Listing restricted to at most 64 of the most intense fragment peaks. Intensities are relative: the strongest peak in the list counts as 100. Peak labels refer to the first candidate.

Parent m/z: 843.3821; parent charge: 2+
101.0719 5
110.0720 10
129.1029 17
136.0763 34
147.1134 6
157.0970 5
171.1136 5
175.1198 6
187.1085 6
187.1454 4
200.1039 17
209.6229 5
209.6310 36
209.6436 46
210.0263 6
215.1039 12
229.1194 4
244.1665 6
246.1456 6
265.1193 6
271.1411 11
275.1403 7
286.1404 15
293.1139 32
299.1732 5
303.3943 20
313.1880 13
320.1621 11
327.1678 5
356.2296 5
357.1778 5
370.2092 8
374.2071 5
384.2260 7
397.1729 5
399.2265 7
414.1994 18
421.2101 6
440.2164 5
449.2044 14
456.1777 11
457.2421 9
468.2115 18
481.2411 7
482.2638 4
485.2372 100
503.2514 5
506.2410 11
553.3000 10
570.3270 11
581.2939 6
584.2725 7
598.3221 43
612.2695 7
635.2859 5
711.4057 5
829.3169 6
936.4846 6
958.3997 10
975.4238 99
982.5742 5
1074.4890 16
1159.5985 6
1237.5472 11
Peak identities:
- 147.1134: y1 +K
- 506.2410: y5
- 635.2859: y6 +E
- 975.4238: y9 +PNE
- 1074.4890: y10 +V
- 157.0970: b2 +GV
- 320.1621: b3 +Y
- 449.2044: b4 +E
- 612.2695: b5 +Y
- 1237.5472: b11
- 958.3997: y9-NH3
- 129.1029: a2
- 421.2101: a4
- 584.2725: a5
- 440.2164: int VPNE
- 456.1777: int YEY
- 136.0763: imm(Y)
Hits:
1. GVYEYVPNEEGGNMK: confident, 99%
PTMs: none
Elemental formula: C73H108N18O26S
Monoisotopic mass: 1684.7403 Da
Mass error: +5.5 ppm
Share of listed intensity explained: 32%
Bonds covered: 9 of 14
Observed mass: 1684.750 Da
Order not fixed by the main ion series: G1-V2, P7-E9, G12-M14

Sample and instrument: The biological source of the sample is Drosophila melanogaster. The protein sample was treated with trypsin for digestion. MS2 fragmentation method: HCD.